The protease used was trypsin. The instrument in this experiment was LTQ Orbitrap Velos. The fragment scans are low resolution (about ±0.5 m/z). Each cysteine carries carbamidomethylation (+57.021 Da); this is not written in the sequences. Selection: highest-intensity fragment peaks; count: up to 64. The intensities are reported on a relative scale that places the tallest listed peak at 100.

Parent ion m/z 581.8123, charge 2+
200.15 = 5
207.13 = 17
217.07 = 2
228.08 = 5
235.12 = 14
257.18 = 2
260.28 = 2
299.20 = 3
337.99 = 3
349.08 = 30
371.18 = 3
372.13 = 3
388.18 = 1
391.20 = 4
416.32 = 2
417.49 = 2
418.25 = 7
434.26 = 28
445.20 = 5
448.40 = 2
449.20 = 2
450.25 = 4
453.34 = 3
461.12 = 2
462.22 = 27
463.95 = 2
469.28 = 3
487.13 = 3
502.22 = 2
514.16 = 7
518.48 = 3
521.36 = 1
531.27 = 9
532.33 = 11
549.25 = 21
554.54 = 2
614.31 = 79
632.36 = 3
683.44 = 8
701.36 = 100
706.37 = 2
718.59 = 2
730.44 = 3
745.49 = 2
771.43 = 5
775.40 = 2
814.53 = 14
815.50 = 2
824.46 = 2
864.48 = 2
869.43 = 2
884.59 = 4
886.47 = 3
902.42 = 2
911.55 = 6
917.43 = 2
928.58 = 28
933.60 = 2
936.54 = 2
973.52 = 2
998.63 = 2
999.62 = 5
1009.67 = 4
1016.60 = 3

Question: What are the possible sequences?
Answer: YANLSPEQLK
Confidence: confident, 99%

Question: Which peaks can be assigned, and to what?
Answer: 701.36 is y6 | 614.31 is y5 | 349.08 is b3 | 434.26 is a4 | 928.58 is y8 | 462.22 is b4 | 549.25 is b5 | 207.13 is a2 | 814.53 is y7 | 235.12 is b2 | 532.33 is b5-NH3 | 531.27 is b5-H2O | 683.44 is y6-H2O | 911.55 is y8-NH3 | 999.62 is y9 | 445.20 is b4-NH3 | 371.18 is y3-NH3 | 1016.60 is b9 | 886.47 is b8-NH3 | 260.28 is y2 | 775.40 is b7 | 815.50 is y7 isotope

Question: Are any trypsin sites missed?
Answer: None.

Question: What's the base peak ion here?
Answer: The annotation at m/z 701.36 is y6, which stands for the last 6 residues (SPEQLK), charge 1+.

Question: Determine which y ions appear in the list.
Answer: y2, y5, y6, y7, y8 and y9.

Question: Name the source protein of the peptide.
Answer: Polyprenyl synthetase family protein (CGC20_30370, A0A504Y1H0), residues 1535 to 1544 (shared; other genes: 4).